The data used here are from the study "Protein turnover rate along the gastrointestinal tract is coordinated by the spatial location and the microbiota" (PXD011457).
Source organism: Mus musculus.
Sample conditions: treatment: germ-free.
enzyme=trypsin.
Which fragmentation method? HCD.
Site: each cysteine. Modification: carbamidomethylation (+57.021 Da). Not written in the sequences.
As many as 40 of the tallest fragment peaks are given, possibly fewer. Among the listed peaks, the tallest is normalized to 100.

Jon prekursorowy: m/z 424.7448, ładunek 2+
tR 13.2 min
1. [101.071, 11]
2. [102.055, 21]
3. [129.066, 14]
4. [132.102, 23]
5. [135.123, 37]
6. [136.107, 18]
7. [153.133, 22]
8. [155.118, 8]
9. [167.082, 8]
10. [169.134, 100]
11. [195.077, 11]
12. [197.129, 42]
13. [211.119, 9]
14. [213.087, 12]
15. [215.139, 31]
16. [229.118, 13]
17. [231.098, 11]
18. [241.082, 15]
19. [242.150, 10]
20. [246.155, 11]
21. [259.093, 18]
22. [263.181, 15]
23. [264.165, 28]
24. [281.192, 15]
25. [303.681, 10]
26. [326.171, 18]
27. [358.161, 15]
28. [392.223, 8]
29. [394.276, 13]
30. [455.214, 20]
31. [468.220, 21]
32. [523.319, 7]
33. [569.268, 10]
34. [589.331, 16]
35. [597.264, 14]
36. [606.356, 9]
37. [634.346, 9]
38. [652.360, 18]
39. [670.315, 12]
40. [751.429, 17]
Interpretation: EIPVEQK[+6.0201] (98%)
PTMs: a heavy SILAC label on K7
Theoretical neutral mass: 847.4747 Da
Mass error: +0.5 ppm
Source protein: Nucleolar RNA helicase 2 (Ddx21, Q9JIK5)
Location: 250-256
Taxon: Mus musculus
Peak identities: 135.123 -> y1-18 | 215.139 -> a2 | 264.165 -> y2-17 | 153.133 -> y1 | 102.055 -> a1 | 136.107 -> y1-17 | 326.171 -> int PVE | 589.331 -> y5-17 | 263.181 -> y2-18 | 281.192 -> y2 | 101.071 -> Imm-Q | 303.681 -> y5^2+ | 606.356 -> y5 | 392.223 -> y3-18